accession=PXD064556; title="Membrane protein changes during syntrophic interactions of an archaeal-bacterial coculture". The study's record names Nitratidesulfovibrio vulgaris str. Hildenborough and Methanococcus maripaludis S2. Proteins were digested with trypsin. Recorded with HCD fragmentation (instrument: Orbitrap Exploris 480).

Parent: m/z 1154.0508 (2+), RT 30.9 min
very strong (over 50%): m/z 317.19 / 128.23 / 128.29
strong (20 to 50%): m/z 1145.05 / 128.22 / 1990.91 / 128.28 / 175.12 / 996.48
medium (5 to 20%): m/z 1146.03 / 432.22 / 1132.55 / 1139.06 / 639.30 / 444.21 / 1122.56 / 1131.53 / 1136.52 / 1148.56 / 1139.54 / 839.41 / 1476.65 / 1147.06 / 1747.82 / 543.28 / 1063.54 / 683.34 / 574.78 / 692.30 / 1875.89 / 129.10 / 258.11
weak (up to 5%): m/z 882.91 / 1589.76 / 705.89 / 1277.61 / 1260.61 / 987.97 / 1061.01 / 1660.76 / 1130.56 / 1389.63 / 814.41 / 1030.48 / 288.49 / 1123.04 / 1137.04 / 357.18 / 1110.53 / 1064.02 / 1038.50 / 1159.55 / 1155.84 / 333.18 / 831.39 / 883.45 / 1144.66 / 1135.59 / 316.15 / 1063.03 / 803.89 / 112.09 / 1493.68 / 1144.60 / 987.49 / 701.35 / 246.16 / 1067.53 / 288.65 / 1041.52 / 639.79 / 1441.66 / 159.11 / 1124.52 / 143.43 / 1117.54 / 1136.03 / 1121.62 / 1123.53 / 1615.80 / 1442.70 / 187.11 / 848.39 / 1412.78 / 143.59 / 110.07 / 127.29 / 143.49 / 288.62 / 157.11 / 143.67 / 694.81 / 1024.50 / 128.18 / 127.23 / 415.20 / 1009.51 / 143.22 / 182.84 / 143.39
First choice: SVEQVSALSEETAQRMEDAAR
Chance of being right: 0.99
Mods: none | Chemical formula: C92H155N29O38S | Theoretical neutral mass: 2306.0809 Da | Precursor mass error: +2.7 ppm | Share of listed intensity explained: 52% | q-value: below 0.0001 | Source protein: Methyl-accepting chemotaxis protein (DVU_0935, Q72DJ4) | Residues: 796-816
Ions assigned: y3 (317.19); prec-H2O²⁺ (1145.05); b18 (1990.91); y1 (175.12); y18²⁺ (996.48); y4 (432.22); y11²⁺ (639.30); b4 (444.21); y10-NH3 (1131.53); y10 (1148.56); y15²⁺ (839.41); y13-NH3 (1476.65); y16-NH3 (1747.82); b5 (543.28); b7-H2O (683.34); y10²⁺ (574.78); y6 (692.30); b17 (1875.89); internal EQ (258.11); y16²⁺ (882.91); y11 (1277.61); b12 (1260.61); y18-NH3²⁺ (987.97); y19²⁺ (1061.01); y15-NH3 (1660.76); y10-H2O (1130.56); y12-NH3 (1389.63); y9-NH3 (1030.48); internal VEQ (357.18); y20²⁺ (1110.53); b11 (1159.55); y7-NH3 (831.39); b9-H2O (883.45); b3 (316.15); y14²⁺ (803.89); immonium R-NH3 (112.09); y13 (1493.68); b7 (701.35); y2 (246.16); b14-H2O (1441.66); a2 (159.11); b15 (1615.80); b2 (187.11); y7 (848.39); y1-H2O (157.11); y12-H2O²⁺ (694.81)